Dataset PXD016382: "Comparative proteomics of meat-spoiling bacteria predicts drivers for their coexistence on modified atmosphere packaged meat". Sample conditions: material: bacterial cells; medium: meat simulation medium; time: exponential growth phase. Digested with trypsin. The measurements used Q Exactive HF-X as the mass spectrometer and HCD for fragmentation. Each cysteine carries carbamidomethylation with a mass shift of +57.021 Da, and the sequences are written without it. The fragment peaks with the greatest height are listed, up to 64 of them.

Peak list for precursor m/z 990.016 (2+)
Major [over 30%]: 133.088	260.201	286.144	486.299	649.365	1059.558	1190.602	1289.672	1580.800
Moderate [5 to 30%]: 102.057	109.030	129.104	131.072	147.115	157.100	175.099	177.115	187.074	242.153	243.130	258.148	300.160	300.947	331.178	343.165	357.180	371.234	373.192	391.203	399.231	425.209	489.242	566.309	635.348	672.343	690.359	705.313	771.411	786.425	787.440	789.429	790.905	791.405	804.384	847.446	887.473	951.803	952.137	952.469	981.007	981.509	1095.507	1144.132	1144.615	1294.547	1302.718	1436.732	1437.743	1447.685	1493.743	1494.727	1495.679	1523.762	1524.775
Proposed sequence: VGEIGSFVMATTHYPELK (near certain, 99%)
Mods: none
Elemental formula: C90H139N21O27S
Explained intensity: 66%
Organism: Carnobacterium divergens
Neutral mass: 1978.017 Da
Fragment annotation:
| m/z | ion |
|---|---|
| 147.115 | y1 |
| 260.201 | y2 |
| 486.299 | y4 |
| 649.365 | y5 |
| 786.425 | y6 |
| 887.473 | y7 |
| 1059.558 | y9 |
| 1190.602 | y10 |
| 1289.672 | y11 |
| 1436.732 | y12 |
| 1580.800 | y14 |
| 790.905 | y14^2+ |
| 847.446 | y15^2+ |
| 157.100 | b2 |
| 286.144 | b3 |
| 399.231 | b4 |
| 690.359 | b7 |
| 789.429 | b8 |
| 1493.743 | b14 |
| 371.234 | y3-H2O |
| 672.343 | b7-H2O |
| 771.411 | b8-H2O |
| 129.104 | a2 |
| 258.148 | a3 |
| 981.007 | parent-H2O^2+ |
| 981.509 | parent-NH3^2+ |
| 187.074 | int. GE |
| 300.160 | int. GEI |
| 357.180 | int. GEIG |
| 391.203 | int. GSFV |
| 102.057 | immonium E |
| 791.405 | y14^2+ isotope |
| 1437.743 | y12 isotope |